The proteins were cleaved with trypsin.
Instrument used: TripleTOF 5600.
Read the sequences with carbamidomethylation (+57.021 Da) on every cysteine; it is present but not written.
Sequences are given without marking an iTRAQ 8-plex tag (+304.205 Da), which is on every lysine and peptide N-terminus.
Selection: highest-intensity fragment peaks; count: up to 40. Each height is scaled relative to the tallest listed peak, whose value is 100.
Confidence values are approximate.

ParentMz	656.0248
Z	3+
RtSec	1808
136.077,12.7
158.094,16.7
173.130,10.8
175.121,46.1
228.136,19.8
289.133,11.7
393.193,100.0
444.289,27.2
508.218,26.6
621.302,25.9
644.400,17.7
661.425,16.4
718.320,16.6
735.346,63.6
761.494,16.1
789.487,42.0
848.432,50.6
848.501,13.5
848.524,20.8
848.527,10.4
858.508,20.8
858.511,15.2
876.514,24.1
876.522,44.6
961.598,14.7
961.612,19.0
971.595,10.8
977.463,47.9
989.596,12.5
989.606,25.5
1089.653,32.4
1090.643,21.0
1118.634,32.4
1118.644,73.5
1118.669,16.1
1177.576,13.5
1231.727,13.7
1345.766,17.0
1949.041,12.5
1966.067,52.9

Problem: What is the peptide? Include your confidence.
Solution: RTVQSLEINLDSMR
Posterior probability: 0.99
Close rivals: none close

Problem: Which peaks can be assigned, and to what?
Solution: {"158.094": "y(1)-NH3", "175.121": "y(1)", "228.136": "internal VQ", "289.133": "y(2)-NH3", "393.193": "y(3)", "508.218": "y(4)", "621.302": "y(5)", "644.400": "b(3)-NH3", "661.425": "b(3)", "718.320": "y(6)-NH3", "735.346": "y(6)", "761.494": "a(4)", "789.487": "b(4)", "848.432": "y(7)", "848.524": "a(5)", "858.511": "b(5)-H2O", "876.522": "b(5)", "961.612": "a(6)", "971.595": "b(6)-H2O", "977.463": "y(8)", "989.606": "b(6)", "1118.644": "b(7)", "1177.576": "y(10)", "1231.727": "b(8)", "1345.766": "b(9)", "1966.067": "prec"}

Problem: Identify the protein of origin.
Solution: IF rod domain-containing protein (KRT18, A0ABI8AM73), residues 301 to 314 (other genes whose proteins hold it: 1).

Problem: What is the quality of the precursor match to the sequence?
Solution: The calculated m/z comes out at 656.0279, for an error of -4.8 ppm.

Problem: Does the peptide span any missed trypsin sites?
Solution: The missed-cleavage count is 1, with no cut after R1.

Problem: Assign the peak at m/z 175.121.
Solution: The annotation at m/z 175.121 is y(1), which stands for the last residue (R), charge 1+.